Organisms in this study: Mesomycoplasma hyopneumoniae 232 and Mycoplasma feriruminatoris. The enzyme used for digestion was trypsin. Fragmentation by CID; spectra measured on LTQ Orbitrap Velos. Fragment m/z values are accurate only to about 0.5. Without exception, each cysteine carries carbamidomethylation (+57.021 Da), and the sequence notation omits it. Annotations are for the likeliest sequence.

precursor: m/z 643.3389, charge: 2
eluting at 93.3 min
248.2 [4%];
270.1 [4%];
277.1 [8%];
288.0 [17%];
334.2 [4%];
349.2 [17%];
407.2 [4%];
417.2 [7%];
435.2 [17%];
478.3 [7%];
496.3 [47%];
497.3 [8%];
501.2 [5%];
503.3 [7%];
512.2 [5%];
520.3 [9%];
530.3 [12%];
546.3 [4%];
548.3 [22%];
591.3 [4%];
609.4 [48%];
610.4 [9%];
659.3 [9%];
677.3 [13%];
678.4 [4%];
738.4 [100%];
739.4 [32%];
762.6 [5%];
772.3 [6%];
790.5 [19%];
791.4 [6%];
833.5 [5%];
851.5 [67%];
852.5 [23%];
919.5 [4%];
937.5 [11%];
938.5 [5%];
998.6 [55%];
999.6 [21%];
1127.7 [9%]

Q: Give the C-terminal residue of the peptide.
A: Lysine, i.e. K.

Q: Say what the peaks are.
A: 248.2 -> y2; 349.2 -> y3; 496.3 -> y4; 609.4 -> y5; 738.4 -> y6; 851.5 -> y7; 998.6 -> y8; 1127.7 -> y9; 288.0 -> b3; 435.2 -> b4; 548.3 -> b5; 677.3 -> b6; 790.5 -> b7; 937.5 -> b8; 478.3 -> y4-H2O; 591.3 -> y5-H2O; 833.5 -> y7-H2O; 270.1 -> b3-H2O; 417.2 -> b4-H2O; 530.3 -> b5-H2O; 659.3 -> b6-H2O; 772.3 -> b7-H2O; 919.5 -> b8-H2O; 407.2 -> a4; 520.3 -> a5; 497.3 -> y4 iso1; 610.4 -> y5 iso1; 678.4 -> b6 iso1; 739.4 -> y6 iso1; 791.4 -> b7 iso1; 852.5 -> y7 iso1; 938.5 -> b8 iso1; 999.6 -> y8 iso1

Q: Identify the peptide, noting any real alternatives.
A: TGEFLEIFTTK [confident]

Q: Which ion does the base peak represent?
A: m/z 738.4 = y6; the last 6 residues (EIFTTK), charge 1+.